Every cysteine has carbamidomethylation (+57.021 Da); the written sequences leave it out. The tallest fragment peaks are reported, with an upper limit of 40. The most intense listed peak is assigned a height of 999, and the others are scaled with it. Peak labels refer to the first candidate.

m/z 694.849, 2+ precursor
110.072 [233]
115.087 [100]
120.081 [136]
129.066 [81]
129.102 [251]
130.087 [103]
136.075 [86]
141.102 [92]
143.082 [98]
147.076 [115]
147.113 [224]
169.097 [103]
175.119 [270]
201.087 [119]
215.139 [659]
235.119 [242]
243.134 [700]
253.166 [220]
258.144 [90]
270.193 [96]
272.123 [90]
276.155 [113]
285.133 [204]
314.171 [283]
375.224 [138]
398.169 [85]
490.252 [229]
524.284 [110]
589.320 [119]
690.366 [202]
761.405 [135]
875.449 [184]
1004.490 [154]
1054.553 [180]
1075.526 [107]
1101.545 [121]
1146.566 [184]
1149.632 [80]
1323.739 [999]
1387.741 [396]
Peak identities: b_2 = 243.134 | a_2 = 215.139 | b_3 = 314.171 | y_1-18 = 129.102 | y_4 = 490.252 | y_1 = 147.113 | y_6 = 690.366 | y_11 = 1146.566 | y_8 = 875.449 | y_9 = 1004.490 | y_3 = 375.224 | y_7 = 761.405 | int EA = 201.087 | y_5 = 589.320 | y_2 = 276.155 | y_10 = 1075.526 | y_1-17 = 130.087 | int AA-28 = 115.087 | int AA = 143.082 | int EAA = 272.123 | y_2-18 = 258.144
Peptide matches:
1. LEAAENATVDVEK 99%
Molecular formula: C58H97N15O24

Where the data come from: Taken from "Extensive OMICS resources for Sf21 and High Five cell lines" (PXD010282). The study's record names Spodoptera frugiperda and Trichoplusia ni. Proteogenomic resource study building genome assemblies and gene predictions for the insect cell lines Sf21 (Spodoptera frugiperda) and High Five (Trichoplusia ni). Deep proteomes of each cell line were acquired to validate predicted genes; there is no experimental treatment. The protease here was trypsin. Charge deconvolution was applied to those fragments whose charge was readable.